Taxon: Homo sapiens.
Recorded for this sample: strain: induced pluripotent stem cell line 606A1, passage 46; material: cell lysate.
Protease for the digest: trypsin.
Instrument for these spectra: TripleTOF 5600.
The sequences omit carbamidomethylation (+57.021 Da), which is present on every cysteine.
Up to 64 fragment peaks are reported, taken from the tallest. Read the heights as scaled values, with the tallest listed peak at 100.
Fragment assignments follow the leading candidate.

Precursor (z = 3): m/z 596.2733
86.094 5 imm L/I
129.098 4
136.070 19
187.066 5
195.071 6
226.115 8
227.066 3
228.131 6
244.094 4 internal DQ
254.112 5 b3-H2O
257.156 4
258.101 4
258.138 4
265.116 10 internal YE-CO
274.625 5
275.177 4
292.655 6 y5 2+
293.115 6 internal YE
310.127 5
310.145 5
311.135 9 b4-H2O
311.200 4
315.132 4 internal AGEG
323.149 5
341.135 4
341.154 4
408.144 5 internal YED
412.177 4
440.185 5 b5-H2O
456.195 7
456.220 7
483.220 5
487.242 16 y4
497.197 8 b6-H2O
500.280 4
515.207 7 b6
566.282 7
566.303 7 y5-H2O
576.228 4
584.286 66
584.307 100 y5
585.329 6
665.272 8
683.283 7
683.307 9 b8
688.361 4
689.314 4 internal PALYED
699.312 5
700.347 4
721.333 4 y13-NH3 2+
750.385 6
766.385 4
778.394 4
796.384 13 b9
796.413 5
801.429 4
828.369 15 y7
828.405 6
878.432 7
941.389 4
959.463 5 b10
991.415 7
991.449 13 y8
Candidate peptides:
#1 EAAGEGPALYEDPPDQK	0.90
Formula: C77H115N19O30 | Calculated mass: 1785.8057 Da | Explained intensity: 48% | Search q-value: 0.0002 | Stretches of unproven order: E1-G6, P7-A8, E11-D12, P14-K17